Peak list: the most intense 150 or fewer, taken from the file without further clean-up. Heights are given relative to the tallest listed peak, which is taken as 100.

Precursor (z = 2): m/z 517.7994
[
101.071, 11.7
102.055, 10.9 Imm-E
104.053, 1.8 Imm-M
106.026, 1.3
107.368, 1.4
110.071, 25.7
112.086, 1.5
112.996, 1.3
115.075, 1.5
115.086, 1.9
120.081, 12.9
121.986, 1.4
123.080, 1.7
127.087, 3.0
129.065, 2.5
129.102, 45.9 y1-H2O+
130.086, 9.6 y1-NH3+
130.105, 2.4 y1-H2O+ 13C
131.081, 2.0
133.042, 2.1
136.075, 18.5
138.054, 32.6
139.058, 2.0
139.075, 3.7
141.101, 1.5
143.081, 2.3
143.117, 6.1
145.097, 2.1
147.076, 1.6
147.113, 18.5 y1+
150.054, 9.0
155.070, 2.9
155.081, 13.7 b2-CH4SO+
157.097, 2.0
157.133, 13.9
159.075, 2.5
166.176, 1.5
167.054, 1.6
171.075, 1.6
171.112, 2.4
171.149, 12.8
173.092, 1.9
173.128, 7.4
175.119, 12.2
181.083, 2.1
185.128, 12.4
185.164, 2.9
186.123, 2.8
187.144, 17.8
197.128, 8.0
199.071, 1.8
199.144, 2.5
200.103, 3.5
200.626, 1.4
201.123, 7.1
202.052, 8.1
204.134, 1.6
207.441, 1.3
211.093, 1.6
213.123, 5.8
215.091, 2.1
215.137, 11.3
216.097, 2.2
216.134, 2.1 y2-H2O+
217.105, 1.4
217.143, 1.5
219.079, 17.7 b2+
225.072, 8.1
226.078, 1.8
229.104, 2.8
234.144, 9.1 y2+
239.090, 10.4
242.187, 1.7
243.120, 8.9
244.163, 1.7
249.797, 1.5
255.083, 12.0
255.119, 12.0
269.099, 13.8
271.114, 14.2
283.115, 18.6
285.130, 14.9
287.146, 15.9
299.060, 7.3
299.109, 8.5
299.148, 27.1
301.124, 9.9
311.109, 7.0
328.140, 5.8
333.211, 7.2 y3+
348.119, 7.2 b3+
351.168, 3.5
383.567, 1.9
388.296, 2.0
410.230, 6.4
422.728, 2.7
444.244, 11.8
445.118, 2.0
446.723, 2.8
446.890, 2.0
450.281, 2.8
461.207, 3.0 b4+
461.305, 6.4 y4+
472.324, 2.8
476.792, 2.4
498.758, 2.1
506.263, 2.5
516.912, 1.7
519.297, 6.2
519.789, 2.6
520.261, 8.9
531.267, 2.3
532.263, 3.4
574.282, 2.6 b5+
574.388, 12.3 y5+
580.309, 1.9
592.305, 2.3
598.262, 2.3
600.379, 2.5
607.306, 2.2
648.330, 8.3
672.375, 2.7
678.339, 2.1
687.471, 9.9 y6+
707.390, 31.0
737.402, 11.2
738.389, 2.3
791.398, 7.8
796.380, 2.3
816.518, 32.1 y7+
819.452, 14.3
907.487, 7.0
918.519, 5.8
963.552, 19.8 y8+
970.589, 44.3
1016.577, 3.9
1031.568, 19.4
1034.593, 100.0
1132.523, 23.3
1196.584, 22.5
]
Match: AM[Oxidation]ELLKVSK
Certainty: highly likely, 90%
Modified residues: oxidation on M2
Chemical formula: C45H83N11O14S
Bonds covered: 8 of 8
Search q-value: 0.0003
Neutral mass: 1033.584 Da
Residues the ladder does not order: none

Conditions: Organisms in this study: Homo sapiens and Mus musculus. Polysome or detergent-resistant aggregate proteins precipitated with methanol-chloroform, reduced, alkylated and trypsin digested in urea. Peptides were separated by nanoLC on a C18 EASY-Spray column and analysed by data-dependent MS/MS on a Q Exactive Plus or Orbitrap Elite. Experimental condition: method: HCD, Orbitrap MS/MS peak list (MaxQuant). Proteolysis was carried out with trypsin. Note that fragments of known charge are reported as if singly charged.